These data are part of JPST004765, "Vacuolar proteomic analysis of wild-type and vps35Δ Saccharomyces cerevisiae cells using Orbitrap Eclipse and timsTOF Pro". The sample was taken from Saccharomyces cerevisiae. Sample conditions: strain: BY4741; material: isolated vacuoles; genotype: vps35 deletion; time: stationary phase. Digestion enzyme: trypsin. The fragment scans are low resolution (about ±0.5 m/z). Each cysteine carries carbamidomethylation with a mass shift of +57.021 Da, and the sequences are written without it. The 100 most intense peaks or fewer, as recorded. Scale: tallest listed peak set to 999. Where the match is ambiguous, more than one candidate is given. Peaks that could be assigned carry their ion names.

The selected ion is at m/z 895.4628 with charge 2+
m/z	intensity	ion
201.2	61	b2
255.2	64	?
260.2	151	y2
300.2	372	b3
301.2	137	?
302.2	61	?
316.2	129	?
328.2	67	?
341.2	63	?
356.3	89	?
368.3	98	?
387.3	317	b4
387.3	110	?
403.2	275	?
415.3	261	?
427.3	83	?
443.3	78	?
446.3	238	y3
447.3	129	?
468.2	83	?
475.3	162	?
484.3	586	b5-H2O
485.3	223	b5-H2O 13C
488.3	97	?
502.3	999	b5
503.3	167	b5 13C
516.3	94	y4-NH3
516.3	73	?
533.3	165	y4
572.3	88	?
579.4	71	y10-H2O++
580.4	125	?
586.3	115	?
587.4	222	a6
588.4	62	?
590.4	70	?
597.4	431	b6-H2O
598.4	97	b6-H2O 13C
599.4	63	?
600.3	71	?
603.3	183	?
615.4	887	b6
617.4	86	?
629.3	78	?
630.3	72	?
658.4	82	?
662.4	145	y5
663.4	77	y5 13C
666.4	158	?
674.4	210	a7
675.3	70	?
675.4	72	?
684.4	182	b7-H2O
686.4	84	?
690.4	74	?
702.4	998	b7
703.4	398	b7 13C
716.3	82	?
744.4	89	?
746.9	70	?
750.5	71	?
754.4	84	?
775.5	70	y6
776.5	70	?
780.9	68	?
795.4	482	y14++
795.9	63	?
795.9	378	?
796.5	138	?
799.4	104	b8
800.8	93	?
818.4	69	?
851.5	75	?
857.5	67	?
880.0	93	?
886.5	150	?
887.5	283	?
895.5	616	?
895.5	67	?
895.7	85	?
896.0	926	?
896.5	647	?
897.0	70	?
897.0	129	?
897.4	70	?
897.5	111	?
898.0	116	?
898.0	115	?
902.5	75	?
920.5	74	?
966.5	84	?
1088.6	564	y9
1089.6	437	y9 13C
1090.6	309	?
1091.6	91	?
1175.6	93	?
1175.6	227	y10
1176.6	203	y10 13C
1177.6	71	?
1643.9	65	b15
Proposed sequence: SLVSDLSPSELESWLK, high
PTMs: none | Error: -2.0 ppm | Cleavages seen: 13 of 15 | Organism: Saccharomyces cerevisiae | Measured neutral mass: 1788.911 Da | Order not fixed by the main ion series: S1-L2, S9-E10